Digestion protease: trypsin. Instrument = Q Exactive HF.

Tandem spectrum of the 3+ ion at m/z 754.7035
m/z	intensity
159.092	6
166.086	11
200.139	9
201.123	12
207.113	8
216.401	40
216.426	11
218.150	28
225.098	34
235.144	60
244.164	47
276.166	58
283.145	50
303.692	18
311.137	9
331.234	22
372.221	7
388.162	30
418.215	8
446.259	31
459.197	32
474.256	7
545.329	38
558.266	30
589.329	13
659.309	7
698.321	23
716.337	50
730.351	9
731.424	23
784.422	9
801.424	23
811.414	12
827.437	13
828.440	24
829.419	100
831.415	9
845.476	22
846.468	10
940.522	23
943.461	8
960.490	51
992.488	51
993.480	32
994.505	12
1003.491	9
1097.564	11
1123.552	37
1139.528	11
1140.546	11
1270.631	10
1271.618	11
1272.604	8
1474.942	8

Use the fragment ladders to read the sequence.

Converting the precursor at m/z 754.7035 (3+) to neutral mass gives 2261.089 Da.

Here is the y series, read from the C-terminus and starting from water plus a proton (19.018):
y2 218.150: +199.132 = a gap that may be A + K (this step gives no order)
y3 331.234: +113.084 = L/I
y4 446.259: +115.025 = D
y5 545.329: +99.070 = V
y? 731.424: +186.095 = a gap that may be W, or S + V (this step gives no order)
y? 845.476: +114.052 = N
y? 960.490: +115.014 = D
y? 1123.552: +163.062 = Y
y? 1270.631: +147.079 = F
Spacing between the final y ion and MH+: 991.46 = an open gap

b-ion ladder, read starting at the N-terminus, from a single proton (1.007):
b2 225.098: +224.091 = a gap that may be H + S (this step gives no order)
b3 388.162: +163.064 = Y
b4 459.197: +71.035 = A
b5 558.266: +99.069 = V
b6 659.309: +101.043 = T
b7 716.337: +57.028 = G
b8 829.419: +113.082 = L/I
b9 992.488: +163.069 = Y

Combined: [gap 224.091]YAVTGLYFYDN[gap 186.095]VDL[gap 199.132]. These steps give only the mass of each gap. Any L could be I.

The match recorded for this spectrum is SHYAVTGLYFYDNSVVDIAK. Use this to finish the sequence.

Gap 224.091 -> SH (224.091)
Gap 186.095 -> SV (186.100)
Gap 199.132 -> AK (199.132)
Total: 2261.100 Da calculated, 2261.089 Da from the precursor.

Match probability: 0.90
Peak labels: {"200.139": "y2-H2O", "201.123": "y2-NH3", "218.150": "y2", "225.098": "b2", "283.145": "int YF-CO", "311.137": "int YF", "331.234": "y3", "388.162": "b3", "446.259": "y4", "459.197": "b4", "545.329": "y5", "558.266": "b5", "659.309": "b6", "698.321": "b7-H2O", "716.337": "b7", "731.424": "y7", "801.424": "a8", "811.414": "b8-H2O", "828.440": "y8-NH3", "829.419": "b8", "845.476": "y8", "943.461": "y9-NH3", "960.490": "y9", "992.488": "b9", "1123.552": "y10", "1270.631": "y11"}